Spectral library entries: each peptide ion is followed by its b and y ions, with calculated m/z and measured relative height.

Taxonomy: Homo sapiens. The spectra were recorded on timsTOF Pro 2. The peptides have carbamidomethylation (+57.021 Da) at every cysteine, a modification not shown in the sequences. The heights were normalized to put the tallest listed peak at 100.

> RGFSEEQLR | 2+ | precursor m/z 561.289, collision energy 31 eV
361.198=40 = b3;416.262=12 = y3;448.230=65 = b4;
545.304=58 = y4;577.273=45 = b5;674.347=91 = y5;
706.315=91 = b6;761.379=92 = y6;834.374=52 = b7;
908.447=61 = y7;947.458=80 = b8;965.469=100 = y8

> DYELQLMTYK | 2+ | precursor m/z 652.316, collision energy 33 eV
279.098=34 = b2;310.176=50 = y2;408.140=100 = b3;
411.224=35 = y3;521.224=8 = b4;542.264=61 = y4;
649.283=30 = b5;655.348=43 = y5;762.367=40 = b6;
783.407=58 = y6;893.407=39 = b7;896.491=52 = y7;
1025.534=67 = y8

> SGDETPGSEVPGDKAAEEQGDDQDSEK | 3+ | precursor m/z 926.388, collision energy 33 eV
260.088=72 = b3;363.187=47 = y3;389.130=49 = b4;
490.178=88 = b5;587.231=29 = b6;606.273=12 = y5;
644.252=29 = b7;721.300=100 = y6;731.284=66 = b8;
775.334=88 = y14++;814.358=60 = b17++;860.327=35 = b9;
893.348=22 = y8;909.885=23 = y17++;959.395=49 = b10;
959.419=55 = y18++;971.419=70 = b20++;1021.407=46 = y9;
1023.940=28 = y19++;1028.932=50 = b21++;1095.967=49 = y21++;
1144.494=88 = y22++;1195.017=72 = y23++;1259.539=66 = y24++;
1317.052=25 = y25++

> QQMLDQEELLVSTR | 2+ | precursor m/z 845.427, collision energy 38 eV
257.124=45 = b2;276.167=50 = y2;363.199=100 = y3;
388.165=44 = b3;462.267=46 = y4;501.249=84 = b4;
575.351=100 = y5;616.276=12 = b5;688.435=44 = y6;
744.334=36 = b6;817.478=35 = y7;873.377=29 = b7;
946.520=28 = y8;1002.420=12 = b8;1074.579=24 = y9;
1115.504=8 = b9;1189.606=62 = y10;1228.588=12 = b10;
1302.690=18 = y11;1327.656=10 = b11;1433.730=29 = y12